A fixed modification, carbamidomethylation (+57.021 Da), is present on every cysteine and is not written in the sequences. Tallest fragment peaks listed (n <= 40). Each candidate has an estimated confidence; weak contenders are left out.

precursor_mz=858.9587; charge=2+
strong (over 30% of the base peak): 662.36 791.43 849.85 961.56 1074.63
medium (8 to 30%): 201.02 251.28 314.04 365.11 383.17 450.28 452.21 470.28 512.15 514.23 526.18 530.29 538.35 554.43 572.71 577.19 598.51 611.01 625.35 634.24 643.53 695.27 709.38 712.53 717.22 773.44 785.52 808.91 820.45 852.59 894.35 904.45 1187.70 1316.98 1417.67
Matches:
* EAVTEILGIEPDR(+10.01)EK(+8.01), near certain
Modified residues: a heavy SILAC label on R13 and a heavy SILAC label on K15 | Monoisotopic mass: 1715.9060 Da | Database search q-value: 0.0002 | From protein: Translin (TSN, Q15631) | Taxon: Homo sapiens | Observed mass: 1715.903 Da | Residues whose order the peaks leave open: E1-A2, T4-E5, P11-D12, R13-K15
Assignments: 961.56 -> y8 | 1074.63 -> y9 | 791.43 -> y6 | 662.36 -> y5 | 849.85 -> precursor-H2O 2+ | 643.53 -> b6 | 1417.67 -> y12 | 1187.70 -> y10 | 512.15 -> b5-H2O | 904.45 -> y7 | 709.38 -> y12 2+ | 625.35 -> b6-H2O | 785.52 -> y14-H2O 2+ or a8 | 773.44 -> y6-H2O | 201.02 -> b2 | 450.28 -> y3 | 383.17 -> b4-H2O | 530.29 -> b5

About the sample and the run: The biological material was derived from Homo sapiens. Sample details: strain: HEK293 Flp-In T-REx; material: whole cell lysate; medium: SILAC DMEM high glucose with 10% dialyzed FBS; time: 72 h after siRNA transfection; silac mix: TRABD siRNA versus non-targeting siRNA. The peptides result from digestion with trypsin. Acquisition: HCD on Orbitrap Ascend. The fragment scans are low resolution (about ±0.5 m/z).